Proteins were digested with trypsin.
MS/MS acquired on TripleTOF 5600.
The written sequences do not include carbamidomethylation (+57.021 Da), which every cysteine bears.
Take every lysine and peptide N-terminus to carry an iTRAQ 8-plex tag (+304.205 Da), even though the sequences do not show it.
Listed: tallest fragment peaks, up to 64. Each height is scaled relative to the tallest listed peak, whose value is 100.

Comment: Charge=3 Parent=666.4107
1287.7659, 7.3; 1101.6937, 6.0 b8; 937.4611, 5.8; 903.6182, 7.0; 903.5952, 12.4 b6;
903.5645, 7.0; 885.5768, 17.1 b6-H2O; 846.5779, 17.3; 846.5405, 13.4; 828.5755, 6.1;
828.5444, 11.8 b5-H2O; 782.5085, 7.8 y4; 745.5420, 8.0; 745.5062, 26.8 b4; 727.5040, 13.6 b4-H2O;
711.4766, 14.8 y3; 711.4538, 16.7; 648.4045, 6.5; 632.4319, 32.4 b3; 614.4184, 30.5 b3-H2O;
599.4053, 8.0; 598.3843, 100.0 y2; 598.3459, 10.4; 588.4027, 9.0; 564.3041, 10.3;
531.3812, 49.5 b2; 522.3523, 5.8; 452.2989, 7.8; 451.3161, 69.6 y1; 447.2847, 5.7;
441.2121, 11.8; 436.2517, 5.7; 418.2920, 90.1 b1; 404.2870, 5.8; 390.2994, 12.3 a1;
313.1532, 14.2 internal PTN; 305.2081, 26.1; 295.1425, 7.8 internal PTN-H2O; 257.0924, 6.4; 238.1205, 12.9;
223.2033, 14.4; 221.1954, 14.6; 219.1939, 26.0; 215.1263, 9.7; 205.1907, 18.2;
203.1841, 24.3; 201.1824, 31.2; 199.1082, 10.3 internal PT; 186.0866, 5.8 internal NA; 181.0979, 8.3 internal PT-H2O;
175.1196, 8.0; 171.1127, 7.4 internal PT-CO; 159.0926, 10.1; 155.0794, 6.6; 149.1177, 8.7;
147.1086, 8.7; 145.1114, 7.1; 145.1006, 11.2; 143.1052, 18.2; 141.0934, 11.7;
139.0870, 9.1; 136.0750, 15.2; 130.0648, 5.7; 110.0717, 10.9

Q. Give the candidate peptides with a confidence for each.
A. {"IITLTGPTNAIFK": "99%"}

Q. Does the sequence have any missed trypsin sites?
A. No.

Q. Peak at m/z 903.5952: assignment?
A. The identity of the m/z 903.5952 peak is b6: the first 6 residues (IITLTG), charge 1+.